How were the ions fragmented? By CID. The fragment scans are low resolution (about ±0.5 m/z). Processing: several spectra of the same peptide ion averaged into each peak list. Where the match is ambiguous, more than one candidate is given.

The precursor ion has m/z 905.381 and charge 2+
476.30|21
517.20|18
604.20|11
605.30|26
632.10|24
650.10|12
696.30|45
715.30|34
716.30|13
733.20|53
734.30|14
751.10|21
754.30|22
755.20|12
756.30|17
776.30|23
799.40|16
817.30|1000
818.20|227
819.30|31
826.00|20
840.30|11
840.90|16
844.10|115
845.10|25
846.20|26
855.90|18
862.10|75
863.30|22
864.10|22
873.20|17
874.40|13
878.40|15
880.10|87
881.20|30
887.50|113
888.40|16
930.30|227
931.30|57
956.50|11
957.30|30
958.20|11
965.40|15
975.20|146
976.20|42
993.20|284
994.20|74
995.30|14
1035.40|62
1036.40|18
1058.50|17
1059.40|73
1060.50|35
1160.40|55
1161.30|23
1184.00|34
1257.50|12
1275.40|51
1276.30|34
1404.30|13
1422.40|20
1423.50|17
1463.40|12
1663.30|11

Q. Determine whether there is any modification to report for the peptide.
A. No, there is none to report.

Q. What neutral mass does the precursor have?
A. Subtract 1.00728 from the m/z and multiply the result by 2: 1808.747 Da.

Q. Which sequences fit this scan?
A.
* EEEFDTEIPDEEAEK, 0.99

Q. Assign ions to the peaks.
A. y4 at 476.30, y5 at 605.30, b5-18 at 632.10, b6-18 at 733.20, b6-18 M+1 at 734.30, b6 at 751.10, y13^2+ at 776.30, y7 at 817.30, y7 M+1 at 818.20, b7-18 at 862.10, b7 at 880.10, b7 M+1 at 881.20, y8 at 930.30, y8 M+1 at 931.30, b8-18 at 975.20, b8-18 M+1 at 976.20, b8 at 993.20, b8 M+1 at 994.20, y9 at 1059.40, y9 M+1 at 1060.50, y10 at 1160.40, y10 M+1 at 1161.30, y11 at 1275.40, y11 M+1 at 1276.30, b12 at 1463.40

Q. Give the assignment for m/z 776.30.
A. The ion at m/z 776.30 is y13^2+, corresponding to the last 13 residues (EFDTEIPDEEAEK), charge 2+.

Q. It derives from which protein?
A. Acyl carrier protein (acpP, P0A6A8), residues 48 to 62.

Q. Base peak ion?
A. The ion at m/z 817.30 is y7, corresponding to the last 7 residues (PDEEAEK), charge 1+.